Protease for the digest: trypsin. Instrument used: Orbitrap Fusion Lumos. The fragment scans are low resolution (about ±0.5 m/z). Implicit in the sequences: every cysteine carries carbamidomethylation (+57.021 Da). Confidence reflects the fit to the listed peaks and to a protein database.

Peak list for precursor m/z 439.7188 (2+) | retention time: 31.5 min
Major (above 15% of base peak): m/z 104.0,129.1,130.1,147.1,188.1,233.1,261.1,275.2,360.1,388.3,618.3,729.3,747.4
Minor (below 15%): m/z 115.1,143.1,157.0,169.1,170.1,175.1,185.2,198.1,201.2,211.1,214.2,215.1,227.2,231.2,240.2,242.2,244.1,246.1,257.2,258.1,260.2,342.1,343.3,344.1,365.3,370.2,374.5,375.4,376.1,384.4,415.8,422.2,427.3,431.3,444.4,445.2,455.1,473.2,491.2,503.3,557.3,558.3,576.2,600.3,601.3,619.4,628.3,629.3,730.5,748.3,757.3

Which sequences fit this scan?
{"MEDDIKK": "firm, 99%"}

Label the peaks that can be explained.
129.1 -> y1-H2O, 233.1 -> a2, 747.4 -> y6, 618.3 -> y5, 275.2 -> y2, 147.1 -> y1, 388.3 -> y3, 261.1 -> b2, 729.3 -> y6-H2O, 503.3 -> y4, 257.2 -> y2-H2O, 491.2 -> b4, 619.4 -> y5 M+1, 473.2 -> b4-H2O, 748.3 -> y6 M+1, 576.2 -> a5, 376.1 -> b3, 601.3 -> y5-NH3, 600.3 -> y5-H2O